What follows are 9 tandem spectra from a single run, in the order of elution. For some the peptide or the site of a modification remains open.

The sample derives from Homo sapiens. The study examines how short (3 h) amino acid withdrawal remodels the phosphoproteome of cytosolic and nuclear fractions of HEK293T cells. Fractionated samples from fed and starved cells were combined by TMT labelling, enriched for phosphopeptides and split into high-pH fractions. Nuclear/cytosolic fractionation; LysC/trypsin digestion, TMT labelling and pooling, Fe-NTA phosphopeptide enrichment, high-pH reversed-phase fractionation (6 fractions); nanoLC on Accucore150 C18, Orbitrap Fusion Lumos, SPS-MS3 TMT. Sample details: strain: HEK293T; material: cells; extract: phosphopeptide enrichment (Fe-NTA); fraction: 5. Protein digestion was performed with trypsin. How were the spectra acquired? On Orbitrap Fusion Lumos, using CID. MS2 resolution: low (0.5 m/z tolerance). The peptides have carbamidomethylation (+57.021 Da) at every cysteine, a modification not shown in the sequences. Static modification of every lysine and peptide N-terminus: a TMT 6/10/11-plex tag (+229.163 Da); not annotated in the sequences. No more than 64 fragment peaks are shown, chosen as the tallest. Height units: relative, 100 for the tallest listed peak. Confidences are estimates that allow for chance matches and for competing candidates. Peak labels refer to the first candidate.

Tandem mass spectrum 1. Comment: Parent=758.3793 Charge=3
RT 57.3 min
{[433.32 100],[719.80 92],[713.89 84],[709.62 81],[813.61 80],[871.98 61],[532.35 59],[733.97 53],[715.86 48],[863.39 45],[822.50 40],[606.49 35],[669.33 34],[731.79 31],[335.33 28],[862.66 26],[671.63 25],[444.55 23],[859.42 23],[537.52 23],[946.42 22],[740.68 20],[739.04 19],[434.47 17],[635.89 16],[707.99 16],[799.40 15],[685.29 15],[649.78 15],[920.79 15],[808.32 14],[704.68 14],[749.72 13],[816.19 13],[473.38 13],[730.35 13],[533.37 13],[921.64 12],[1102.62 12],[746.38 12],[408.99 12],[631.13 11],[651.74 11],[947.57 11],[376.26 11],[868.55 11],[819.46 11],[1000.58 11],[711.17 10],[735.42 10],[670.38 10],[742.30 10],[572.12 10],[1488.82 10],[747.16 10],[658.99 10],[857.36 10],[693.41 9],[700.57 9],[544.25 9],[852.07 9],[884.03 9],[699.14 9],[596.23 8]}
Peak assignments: 376.26 = y1+ +K | 433.32 = y2+ +G | 532.35 = y3+ +V | 669.33 = y4+ +H | 335.33 = y4++ | 707.99 = y11++ | 473.38 = b3+ +SGV | 544.25 = b4+ +A | 730.35 = b6+ +SV | 859.42 = b7+ +E | 946.42 = b8+ +S | 920.79 = b16++ | 799.40 = y5-NH3+ | 658.99 = y11-H3PO4++ | 852.07 = y15-H3PO4++ | 434.47 = y2+ 13C | 533.37 = y3+ 13C | 670.38 = y4+ 13C | 947.57 = b8+ 13C
Sequence: SGVASVESSS[Phospho]GEAFHVGK 55% or SGVASVESS[Phospho]SGEAFHVGK 35% or SGVASVES[Phospho]SSGEAFHVGK 10%
Positional isomers that this scan does not fully resolve.

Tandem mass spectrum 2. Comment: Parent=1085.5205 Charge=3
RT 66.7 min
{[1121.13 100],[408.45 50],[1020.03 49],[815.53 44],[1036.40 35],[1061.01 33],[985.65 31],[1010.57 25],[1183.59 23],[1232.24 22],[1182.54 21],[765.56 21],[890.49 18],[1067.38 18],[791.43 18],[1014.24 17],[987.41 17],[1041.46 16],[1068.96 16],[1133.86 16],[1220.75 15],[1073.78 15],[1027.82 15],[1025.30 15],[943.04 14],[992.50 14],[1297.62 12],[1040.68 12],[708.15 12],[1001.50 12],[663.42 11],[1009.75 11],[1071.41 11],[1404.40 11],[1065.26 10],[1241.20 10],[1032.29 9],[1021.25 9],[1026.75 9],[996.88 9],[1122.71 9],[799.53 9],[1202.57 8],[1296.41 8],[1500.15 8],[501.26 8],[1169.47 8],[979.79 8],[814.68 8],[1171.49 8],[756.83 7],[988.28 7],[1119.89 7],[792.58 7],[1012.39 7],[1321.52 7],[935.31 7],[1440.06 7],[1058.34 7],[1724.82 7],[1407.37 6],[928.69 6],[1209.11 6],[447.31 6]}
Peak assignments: 447.31 = y2+ +AK | 663.42 = y4+ +SE | 791.43 = y5+ +Q | 890.49 = y6+ +V | 1724.82 = y12+ | 815.53 = b3+ +KLD | 408.45 = b3++ | 708.15 = b8++ | 765.56 = b9++ +D | 1036.40 = b13++ | 1232.24 = b16++ +YEV | 1296.41 = b17++ +Q | 1404.40 = b19++ +SE | 1440.06 = b20++ +A | 1001.50 = y7-H2O+ | 1122.71 = y17-H3PO4++ | 987.41 = b13-H3PO4++ | 1068.96 = b14-H3PO4++ | 1133.86 = b15-H3PO4++ | 1182.54 = y8+ or b15++ | 792.58 = y5+ 13C
Sequence: KLDPEEEDDS[Phospho]FNNYEVQSEAK isolated at M+1 98%
Chemical formula: C129[13C]12H217N29[15N]3O53P

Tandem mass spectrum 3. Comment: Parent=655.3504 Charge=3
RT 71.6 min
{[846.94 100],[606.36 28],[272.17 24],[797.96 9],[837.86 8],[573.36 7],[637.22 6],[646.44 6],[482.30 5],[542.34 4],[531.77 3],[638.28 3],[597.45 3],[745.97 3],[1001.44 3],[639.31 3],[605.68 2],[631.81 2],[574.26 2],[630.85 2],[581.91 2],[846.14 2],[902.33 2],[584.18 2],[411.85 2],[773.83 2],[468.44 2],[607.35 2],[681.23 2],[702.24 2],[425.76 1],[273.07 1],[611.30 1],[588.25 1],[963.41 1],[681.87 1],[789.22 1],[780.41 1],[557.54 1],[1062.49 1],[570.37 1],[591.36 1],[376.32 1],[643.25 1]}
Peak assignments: 272.17 = y2+ +PR | 902.33 = y8+ | 1001.44 = y9+ +V | 482.30 = b6++ | 531.77 = b7++ +V | 631.81 = b9++ +TV | 745.97 = b11++ +VE | 846.94 = b13++ +SD | 542.34 = b3-H3PO4+ | 573.36 = b8-H2O++ | 797.96 = b13-H3PO4++ | 837.86 = b13-H2O++
Sequence: SRS[Phospho]PLLVTVVESDPR 75% or S[Phospho]RSPLLVTVVESDPR 25%
Positional isomers that this scan does not fully resolve.

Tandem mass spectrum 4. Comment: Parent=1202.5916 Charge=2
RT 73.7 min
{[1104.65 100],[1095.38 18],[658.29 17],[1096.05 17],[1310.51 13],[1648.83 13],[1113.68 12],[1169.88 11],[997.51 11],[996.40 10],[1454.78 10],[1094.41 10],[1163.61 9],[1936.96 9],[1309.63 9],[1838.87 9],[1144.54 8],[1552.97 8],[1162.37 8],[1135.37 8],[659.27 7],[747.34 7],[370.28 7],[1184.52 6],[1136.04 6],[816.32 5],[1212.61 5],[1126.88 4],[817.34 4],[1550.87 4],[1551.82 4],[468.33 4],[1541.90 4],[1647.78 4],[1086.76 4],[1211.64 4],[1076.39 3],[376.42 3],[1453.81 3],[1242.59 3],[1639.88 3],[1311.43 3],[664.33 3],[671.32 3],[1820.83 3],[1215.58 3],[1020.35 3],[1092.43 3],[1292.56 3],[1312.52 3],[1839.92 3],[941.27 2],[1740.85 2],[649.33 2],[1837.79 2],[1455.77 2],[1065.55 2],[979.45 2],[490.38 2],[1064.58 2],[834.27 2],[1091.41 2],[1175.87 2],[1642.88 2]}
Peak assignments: 376.42 = y1+ +K | 490.38 = y2+ +N | 658.29 = y4+ +PA | 997.51 = y7+ +TAS[Phospho] | 1094.41 = y8+ +P | 1454.78 = y12+ | 1838.87 = y16+ | 468.33 = b2+ +AS[Phospho] | 664.33 = b4+ +PV | 1020.35 = b8+ | 1091.41 = b9+ +A | 1162.37 = b10+ +A | 1309.63 = b11+ +F | 979.45 = y7-H2O+ | 996.40 = y8-H3PO4+ | 1076.39 = y8-H2O+ | 1453.81 = y13-H3PO4+ | 1740.85 = y16-H3PO4+ | 1820.83 = y16-H2O+ | 1837.79 = y17-H3PO4+ | 370.28 = b2-H3PO4+ | 747.34 = b5-H2O+ | 834.27 = b6-H2O+ | 1064.58 = b10-H3PO4+ | 1144.54 = b10-H2O+ | 1211.64 = b11-H3PO4+ | 1647.78 = b15-H3PO4+ | 659.27 = y4+ 13C | 1455.77 = y12+ 13C | 1839.92 = y16+ 13C
Sequence: AS[Phospho]PVTSPAAAFPTAS[Phospho]PANK isolated at M+1 65% or AS[Phospho]PVTSPAAAFPT[Phospho]ASPANK isolated at M+1 20% or AS[Phospho]PVTSPAAAFPT[Phospho]ASPAN[Deamidated]K 10%

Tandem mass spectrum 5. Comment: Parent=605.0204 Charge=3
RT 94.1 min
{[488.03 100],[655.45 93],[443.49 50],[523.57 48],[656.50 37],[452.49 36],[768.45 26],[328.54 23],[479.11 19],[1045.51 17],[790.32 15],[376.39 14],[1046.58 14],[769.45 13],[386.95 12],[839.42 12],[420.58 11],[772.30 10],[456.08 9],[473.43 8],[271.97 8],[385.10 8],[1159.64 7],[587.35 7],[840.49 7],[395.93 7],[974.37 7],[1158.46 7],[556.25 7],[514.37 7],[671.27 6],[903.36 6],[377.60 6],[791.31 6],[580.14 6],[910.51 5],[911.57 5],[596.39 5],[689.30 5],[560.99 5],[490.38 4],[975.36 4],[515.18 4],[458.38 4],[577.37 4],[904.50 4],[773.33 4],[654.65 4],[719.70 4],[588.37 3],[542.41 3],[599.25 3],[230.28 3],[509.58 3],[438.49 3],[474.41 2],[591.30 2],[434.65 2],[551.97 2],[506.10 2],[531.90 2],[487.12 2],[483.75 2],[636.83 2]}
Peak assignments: 376.39 = y1+ +K | 473.43 = y2+ +P | 542.41 = y3+ +S[Dehydrated] | 655.45 = y4+ +L | 328.54 = y4++ | 768.45 = y5+ +L | 839.42 = y6+ +A | 420.58 = y6++ | 910.51 = y7+ +A | 456.08 = y7++ | 689.30 = b4+ | 790.32 = b5+ +T | 903.36 = b6+ +L | 452.49 = b6++ | 488.03 = b7++ +A | 1045.51 = b8+ +A | 523.57 = b8++ | 671.27 = b4-H2O+ | 772.30 = b5-H2O+ | 443.49 = b6-H2O++ | 474.41 = y2+ 13C | 656.50 = y4+ 13C | 769.45 = y5+ 13C | 791.31 = b5+ 13C | 840.49 = y6+ 13C | 904.50 = b6+ 13C | 1046.58 = b8+ 13C
Sequence: ESDQTLAALLS[Dehydrated]PK 90%
Chemical formula: C75[13C]8H139N17[15N]2O25
Error: -0.3 ppm

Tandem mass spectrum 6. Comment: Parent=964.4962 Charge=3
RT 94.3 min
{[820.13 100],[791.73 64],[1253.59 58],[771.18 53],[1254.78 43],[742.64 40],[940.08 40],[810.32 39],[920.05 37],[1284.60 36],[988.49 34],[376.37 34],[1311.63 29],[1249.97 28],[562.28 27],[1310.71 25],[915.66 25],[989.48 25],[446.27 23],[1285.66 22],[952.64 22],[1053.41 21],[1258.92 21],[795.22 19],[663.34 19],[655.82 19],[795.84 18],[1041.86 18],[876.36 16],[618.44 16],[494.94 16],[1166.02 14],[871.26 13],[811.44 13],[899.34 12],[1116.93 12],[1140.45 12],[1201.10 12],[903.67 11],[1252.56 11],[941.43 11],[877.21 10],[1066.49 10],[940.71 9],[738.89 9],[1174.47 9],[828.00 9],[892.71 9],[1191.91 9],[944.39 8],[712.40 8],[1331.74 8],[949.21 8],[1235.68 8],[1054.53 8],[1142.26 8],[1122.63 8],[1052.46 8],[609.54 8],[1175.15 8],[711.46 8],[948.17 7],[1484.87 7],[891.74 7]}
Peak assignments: 376.37 = y1+ +K | 562.28 = y3+ +SV | 663.34 = y4+ +T | 988.49 = y7+ +PDL | 494.94 = y7++ | 1284.60 = y9+ +S[Phospho]E | 1484.87 = y11+ +SI | 791.73 = y12++ +P | 820.13 = y13++ +G | 876.36 = y14++ +L | 920.05 = y15++ +S | 711.46 = b5+ | 810.32 = b6+ +V | 1053.41 = b9+ +N[Deamidated]GA | 1140.45 = b10+ +S | 1253.59 = b11+ +L | 1310.71 = b12+ +G | 655.82 = b12++ | 952.64 = b17++ | 771.18 = y13-H3PO4++ | 1122.63 = b10-H2O+ | 1235.68 = b11-H2O+ | 738.89 = b14-H2O++ | 903.67 = b17-H3PO4++ | 1066.49 = b20-H3PO4++ | 446.27 = b2+ or y6++ | 742.64 = y12-H3PO4++ or y11++ | 1041.86 = y18++ or y19-H3PO4++ | 1166.02 = b21++ or y21-H2O++ | 811.44 = b6+ 13C | 989.48 = y7+ 13C | 1054.53 = b9+ 13C | 1254.78 = b11+ 13C | 1285.66 = y9+ 13C
Sequence: TDPPAVN[Deamidated]GASLGPSIS[Phospho]EPDLTSVK 90%
Chemical formula: C117[13C]8H206N27[15N]2O46P
Error: +1.7 ppm

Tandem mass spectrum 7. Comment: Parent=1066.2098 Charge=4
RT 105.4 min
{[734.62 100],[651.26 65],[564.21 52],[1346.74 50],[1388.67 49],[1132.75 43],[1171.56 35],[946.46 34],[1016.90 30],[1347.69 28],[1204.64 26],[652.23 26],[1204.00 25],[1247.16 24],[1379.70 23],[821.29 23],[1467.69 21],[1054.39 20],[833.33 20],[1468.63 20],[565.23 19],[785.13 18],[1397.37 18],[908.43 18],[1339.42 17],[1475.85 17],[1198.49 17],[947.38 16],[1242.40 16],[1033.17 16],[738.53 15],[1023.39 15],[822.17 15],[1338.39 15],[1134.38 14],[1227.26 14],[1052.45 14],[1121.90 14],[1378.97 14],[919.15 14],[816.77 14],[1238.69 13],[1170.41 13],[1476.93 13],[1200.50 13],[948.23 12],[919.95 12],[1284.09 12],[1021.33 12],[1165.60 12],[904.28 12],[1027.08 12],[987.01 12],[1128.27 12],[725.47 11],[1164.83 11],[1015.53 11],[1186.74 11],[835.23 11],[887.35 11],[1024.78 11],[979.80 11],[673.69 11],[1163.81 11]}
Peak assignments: 564.21 = y4+ | 651.26 = y5+ +S | 821.29 = y7+ +GL | 908.43 = y8+ +S | 1170.41 = y10+ +DF | 1467.69 = y13+ +PSL | 734.62 = y13++ | 833.33 = b6+ | 946.46 = b7+ +L | 1238.69 = b21++ | 1247.16 = b22-H3PO4++ | 1346.74 = b23++ or b11+ | 565.23 = y4+ 13C | 652.23 = y5+ 13C | 822.17 = y7+ 13C | 947.38 = b7+ 13C | 1468.63 = y13+ 13C
Sequence: TADAMNLSVDVESS[Phospho]QDGDSDEDTTPSLDFSGLSPYER isolated at M+2 25% or TADAMNLSVDVES[Phospho]SQDGDSDEDTTPSLDFSGLSPYER isolated at M+2 20% or TADAMNLSVDVESSQDGDS[Phospho]DEDTTPSLDFSGLSPYER isolated at M+2 15% or TADAMNLSVDVESSQDGDSDEDTT[Phospho]PSLDFSGLSPYER isolated at M+2 15% or another sequence or form 25%
Positional isomers that this scan does not fully resolve.

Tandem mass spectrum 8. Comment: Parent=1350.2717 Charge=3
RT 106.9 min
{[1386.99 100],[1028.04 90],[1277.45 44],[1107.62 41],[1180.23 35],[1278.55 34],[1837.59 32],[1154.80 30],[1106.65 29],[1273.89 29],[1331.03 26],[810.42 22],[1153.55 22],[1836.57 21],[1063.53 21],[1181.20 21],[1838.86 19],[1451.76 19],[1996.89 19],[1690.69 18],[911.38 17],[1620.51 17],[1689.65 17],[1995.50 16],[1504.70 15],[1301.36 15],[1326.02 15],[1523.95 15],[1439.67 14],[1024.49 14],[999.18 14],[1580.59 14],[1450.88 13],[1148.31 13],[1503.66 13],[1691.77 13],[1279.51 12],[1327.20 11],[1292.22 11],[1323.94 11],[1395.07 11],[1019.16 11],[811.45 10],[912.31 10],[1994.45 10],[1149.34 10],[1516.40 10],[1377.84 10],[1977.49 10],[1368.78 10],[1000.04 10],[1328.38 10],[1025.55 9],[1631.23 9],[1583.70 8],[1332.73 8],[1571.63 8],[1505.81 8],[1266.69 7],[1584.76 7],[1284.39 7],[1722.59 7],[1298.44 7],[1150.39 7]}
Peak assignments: 810.42 = y5+ | 911.38 = y6+ +T | 1024.49 = y7+ +L | 1153.55 = y8+ +E | 1266.69 = y9+ +I | 1583.70 = y12+ +SET | 1996.89 = y16+ | 999.18 = y16++ | 1106.65 = y19++ +SAG | 1180.23 = y20++ +F | 1450.88 = y24++ | 1148.31 = b7+ | 1277.45 = b8+ +E | 1689.65 = b11+ +PEW | 1292.22 = b21-H3PO4++ | 1503.66 = b10+ or b24-H2O++ | 1836.57 = b12+ or b30++ | 811.45 = y5+ 13C | 912.31 = y6+ 13C | 1025.55 = y7+ 13C | 1149.34 = b7+ 13C | 1278.55 = b8+ 13C | 1584.76 = y12+ 13C | 1690.69 = b11+ 13C
Sequence: NDS[Phospho]YTEEEPEWFSAGPTSQSETIELTGFDDK isolated at M+1 35% or NDSY[Phospho]TEEEPEWFSAGPTSQSETIELTGFDDK isolated at M+1 25% or NDSYT[Phospho]EEEPEWFSAGPTSQSETIELTGFDDK isolated at M+1 15% or NDS[Phospho]YTEEEPEWFSAGPTSQ[Deamidated]SETIELTGFDDK 10%

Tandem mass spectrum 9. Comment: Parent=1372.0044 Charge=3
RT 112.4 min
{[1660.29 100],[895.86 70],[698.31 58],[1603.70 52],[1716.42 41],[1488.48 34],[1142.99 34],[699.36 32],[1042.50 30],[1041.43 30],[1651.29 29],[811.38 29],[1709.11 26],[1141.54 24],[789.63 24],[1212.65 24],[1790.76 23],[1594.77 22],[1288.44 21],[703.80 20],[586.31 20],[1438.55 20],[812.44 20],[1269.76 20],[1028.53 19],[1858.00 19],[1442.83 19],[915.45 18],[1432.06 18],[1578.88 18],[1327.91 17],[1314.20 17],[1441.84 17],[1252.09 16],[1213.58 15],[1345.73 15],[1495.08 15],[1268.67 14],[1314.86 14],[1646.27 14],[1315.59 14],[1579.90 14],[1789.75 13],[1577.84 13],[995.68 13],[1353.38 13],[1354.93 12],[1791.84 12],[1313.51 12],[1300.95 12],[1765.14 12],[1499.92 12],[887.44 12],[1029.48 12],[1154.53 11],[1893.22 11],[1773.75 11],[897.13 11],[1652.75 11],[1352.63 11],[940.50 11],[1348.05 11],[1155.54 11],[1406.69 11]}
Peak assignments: 698.31 = y7+ | 811.38 = y8+ +L | 940.50 = y9+ +E | 1041.43 = y10+ +T | 1154.53 = y11+ +I | 1269.76 = y12+ +N[Deamidated] | 1406.69 = y13+ +H | 703.80 = y13++ | 1790.76 = y17+ | 895.86 = y17++ | 1252.09 = y23++ | 1765.14 = y34++ | 586.31 = b3+ +LQD | 915.45 = b6+ +ISE | 1028.53 = b7+ +L | 1141.54 = b8+ +L | 1212.65 = b9+ +A | 1441.84 = b12+ +TGA | 1268.67 = b22++ | 1652.75 = b29++ | 1709.11 = b30++ +L | 1594.77 = b14-NH3+ | 1345.73 = b24-H2O++ | 1488.48 = b27-H3PO4++ | 1603.70 = b29-H3PO4++ | 1660.29 = b30-H3PO4++ | 887.44 = a6+ | 1578.88 = b28-H2O++ or y15+ | 1773.75 = y17-NH3+ or y35-H3PO4++ | 1029.48 = b7+ 13C | 1155.54 = y11+ 13C | 1213.58 = b9+ 13C | 1791.84 = y17+ 13C
Sequence: LQDISELLATGAGLS[Phospho]ESEAEPDGDHN[Deamidated]ITELPQAVAGR 80% or another sequence or form 20%